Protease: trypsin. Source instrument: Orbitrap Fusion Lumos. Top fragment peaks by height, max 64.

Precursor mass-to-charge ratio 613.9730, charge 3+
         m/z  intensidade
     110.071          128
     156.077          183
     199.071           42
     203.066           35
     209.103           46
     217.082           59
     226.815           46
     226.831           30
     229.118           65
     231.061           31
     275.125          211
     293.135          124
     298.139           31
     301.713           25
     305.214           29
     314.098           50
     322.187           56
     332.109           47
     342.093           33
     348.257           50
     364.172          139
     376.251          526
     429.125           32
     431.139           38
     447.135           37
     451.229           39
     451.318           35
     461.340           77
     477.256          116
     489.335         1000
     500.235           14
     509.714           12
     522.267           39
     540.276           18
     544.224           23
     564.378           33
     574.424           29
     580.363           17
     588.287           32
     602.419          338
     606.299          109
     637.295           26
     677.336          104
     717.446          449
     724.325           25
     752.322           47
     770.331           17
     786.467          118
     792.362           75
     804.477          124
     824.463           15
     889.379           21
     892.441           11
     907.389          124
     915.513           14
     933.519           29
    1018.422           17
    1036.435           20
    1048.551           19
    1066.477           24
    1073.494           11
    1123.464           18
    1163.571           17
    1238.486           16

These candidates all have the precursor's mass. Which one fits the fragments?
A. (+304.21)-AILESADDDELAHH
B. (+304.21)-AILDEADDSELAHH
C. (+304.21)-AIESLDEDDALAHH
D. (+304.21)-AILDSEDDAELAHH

Candidate D, (+304.21)-AILDSEDDAELAHH. Number of matched b and y ions: 9 for A, 11 for B, 8 for C and 19 for D.

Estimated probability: 0.99
Identified fragments:
110.071  imm. H
156.077  y1
199.071  internal-SE-H2O
203.066  internal-DS
209.103  internal-AH
217.082  internal-SE
229.118  internal-LD
231.061  internal-DD
275.125  y2-H2O
293.135  y2
305.214  whole tag
314.098  internal-DSE-H2O
322.187  internal-LAH
332.109  internal-DSE
348.257  a1
364.172  y3
376.251  b1
431.139  internal-EDDA
447.135  internal-DSED
451.229  internal-ELAH
461.340  a2
477.256  y4
489.335  b2
509.714  y9-H2O²⁺
574.424  a3
588.287  y5-H2O
602.419  b3
606.299  y5
677.336  y6
717.446  b4
786.467  b5-H2O
792.362  y7
804.477  b5
889.379  y8-H2O
907.389  y8
915.513  b6-H2O
933.519  b6
1018.422  y9-H2O
1036.435  y9
1048.551  b7
1123.464  y10
1163.571  b8
1238.486  y11